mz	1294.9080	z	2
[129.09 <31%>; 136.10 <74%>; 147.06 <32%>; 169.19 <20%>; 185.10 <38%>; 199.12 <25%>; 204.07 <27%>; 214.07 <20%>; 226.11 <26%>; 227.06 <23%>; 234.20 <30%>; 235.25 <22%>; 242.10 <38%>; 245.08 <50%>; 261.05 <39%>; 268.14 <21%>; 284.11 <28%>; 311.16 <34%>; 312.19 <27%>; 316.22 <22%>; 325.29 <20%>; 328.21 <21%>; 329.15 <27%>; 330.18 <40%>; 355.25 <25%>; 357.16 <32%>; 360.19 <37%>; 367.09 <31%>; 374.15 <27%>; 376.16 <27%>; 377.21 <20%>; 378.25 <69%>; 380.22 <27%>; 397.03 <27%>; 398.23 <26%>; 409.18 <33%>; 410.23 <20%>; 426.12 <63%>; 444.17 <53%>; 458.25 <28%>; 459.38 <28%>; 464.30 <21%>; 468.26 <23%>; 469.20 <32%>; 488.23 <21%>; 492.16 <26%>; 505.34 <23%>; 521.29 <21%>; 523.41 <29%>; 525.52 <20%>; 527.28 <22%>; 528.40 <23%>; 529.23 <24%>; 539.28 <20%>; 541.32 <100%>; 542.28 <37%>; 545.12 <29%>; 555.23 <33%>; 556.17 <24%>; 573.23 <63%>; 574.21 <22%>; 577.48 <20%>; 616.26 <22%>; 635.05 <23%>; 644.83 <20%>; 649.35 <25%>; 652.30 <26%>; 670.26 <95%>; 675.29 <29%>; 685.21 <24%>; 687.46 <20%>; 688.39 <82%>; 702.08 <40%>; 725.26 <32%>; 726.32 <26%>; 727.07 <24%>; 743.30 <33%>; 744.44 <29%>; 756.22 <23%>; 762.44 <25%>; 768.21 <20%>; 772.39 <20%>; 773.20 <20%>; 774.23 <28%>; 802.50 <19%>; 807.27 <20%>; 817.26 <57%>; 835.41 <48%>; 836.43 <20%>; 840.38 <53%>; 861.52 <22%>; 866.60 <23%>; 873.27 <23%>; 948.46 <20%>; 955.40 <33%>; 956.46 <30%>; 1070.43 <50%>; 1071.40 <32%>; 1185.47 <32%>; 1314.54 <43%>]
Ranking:
- DS[Phospho]GSDEDFLMEDDDDS[Phospho]DYGSSK, probability 0.65
- DSGS[Phospho]DEDFLMEDDDDS[Phospho]DYGSSK, probability 0.25
- DS[Phospho]GSDEDFLMEDDDDSDYGS[Phospho]SK, probability 0.05
Same sequence; the site is what is uncertain.
Protein: Nuclear ubiquitous casein and cyclin-dependent kinase substrate 1 (Nucks1, Q80XU3)
Fragment ions, taking the likeliest candidate: 541.32 (y5); 688.39 (b7-H3PO4); 136.10 (Imm-Y); 378.25 (y4); 573.23 (b6-H3PO4); 444.17 (b5-H3PO4); 840.38 (y8-H3PO4); 1070.43 (y10-H3PO4); 835.41 (b8-H3PO4); 1314.54 (y12-H3PO4); 242.10 (b3-H3PO4); 185.10 (b2-H3PO4); 409.18 (b4-H2O); 955.40 (y9-H3PO4); 1185.47 (y11-H3PO4); 147.06 (y1); 1071.40 (y10-H3PO4 13C); 725.26 (y7-H3PO4); 129.09 (y1-H2O); 234.20 (y2); 329.15 (b4-H3PO4); 574.21 (b6-H3PO4 13C); 768.21 (b7-H2O); 772.39 (y13 2+); 836.43 (b8-H3PO4 13C); 948.46 (b9-H3PO4)

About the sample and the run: Biological source: Mus musculus. What were the spectra measured on? Orbitrap Fusion Lumos. Expect fragment mass errors of up to 0.5 m/z.